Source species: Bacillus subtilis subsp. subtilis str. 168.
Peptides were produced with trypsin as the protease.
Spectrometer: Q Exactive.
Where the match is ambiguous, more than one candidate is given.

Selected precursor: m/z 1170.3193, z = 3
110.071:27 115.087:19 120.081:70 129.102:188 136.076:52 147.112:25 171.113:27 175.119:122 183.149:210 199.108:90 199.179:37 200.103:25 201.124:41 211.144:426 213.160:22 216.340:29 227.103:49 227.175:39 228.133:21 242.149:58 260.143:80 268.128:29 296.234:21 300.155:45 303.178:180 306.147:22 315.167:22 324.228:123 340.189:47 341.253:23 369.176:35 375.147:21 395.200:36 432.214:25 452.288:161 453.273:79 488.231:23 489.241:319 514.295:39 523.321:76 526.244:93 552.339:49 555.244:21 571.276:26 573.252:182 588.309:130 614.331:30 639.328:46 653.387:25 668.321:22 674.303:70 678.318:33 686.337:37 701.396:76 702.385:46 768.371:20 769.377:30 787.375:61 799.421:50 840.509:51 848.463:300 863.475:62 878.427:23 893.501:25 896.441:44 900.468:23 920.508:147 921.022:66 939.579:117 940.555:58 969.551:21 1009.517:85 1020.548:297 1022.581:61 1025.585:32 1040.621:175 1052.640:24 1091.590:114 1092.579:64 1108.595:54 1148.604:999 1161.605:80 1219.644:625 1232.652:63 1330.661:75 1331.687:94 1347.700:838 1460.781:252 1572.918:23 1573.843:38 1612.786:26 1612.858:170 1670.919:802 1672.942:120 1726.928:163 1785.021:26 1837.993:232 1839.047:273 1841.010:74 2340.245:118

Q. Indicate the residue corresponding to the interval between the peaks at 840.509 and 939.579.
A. Peak-to-peak difference 99.070; matches valine (V), residue mass 99.068.

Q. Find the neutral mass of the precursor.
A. Computed: 3507.936 Da. Method: (m/z − 1.00728) × 3.

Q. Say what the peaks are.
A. 175.119 y1 +R, 303.178 y2 +Q, 432.214 y3 +E, 489.241 y4 +G, 588.309 y5 +V, 701.396 y6 +L, 848.463 y7 +F, 1020.548 y9 +TA, 1091.590 y10 +A, 1148.604 y11 +G, 1219.644 y12 +A, 1347.700 y13 +Q, 1460.781 y14 +I, 1670.919 y16 +PL, 260.143 b2 +MK, 614.331 b5 +KPE, 840.509 b7 +LL, 939.579 b8 +V, 1040.621 b9 +T, 1612.858 b15, 863.475 b16 2+ +I, 1839.047 b17 +L, 571.276 y5-NH3, 1330.661 y13-NH3, 171.113 int. TP-CO, 183.149 int. LP-CO, 199.108 int. TP, 199.179 int. LL-CO, 200.103 int. QA, 201.124 int. VT, 211.144 int. LP, 213.160 int. LV, 227.103 int. PE, 227.175 int. LL, 242.149 int. IQ, 300.155 int. TPT, 324.228 int. ILP, 340.189 int. PEL, 452.288 int. PLIQ, 453.273 int. PELL, 523.321 int. PLIQA, 552.339 int. PELLV, 573.252 int. PTSTAD, 653.387 int. PELLVT, 120.081 imm F

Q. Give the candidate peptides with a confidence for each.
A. MKKPELLVTPTSTADILPLIQAGATAFLVGEQR
Match confidence: 99%
Other contenders: none in contention

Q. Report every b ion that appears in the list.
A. b2, b5, b7, b8, b9, b15, b16 and b17.

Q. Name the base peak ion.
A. The signal at m/z 1148.604 corresponds to y11, namely the last 11 residues (GATAFLVGEQR), charge 1+.

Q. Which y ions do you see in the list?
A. y1, y2, y3, y4, y5, y6, y7, y9, y10, y11, y12, y13, y14 and y16.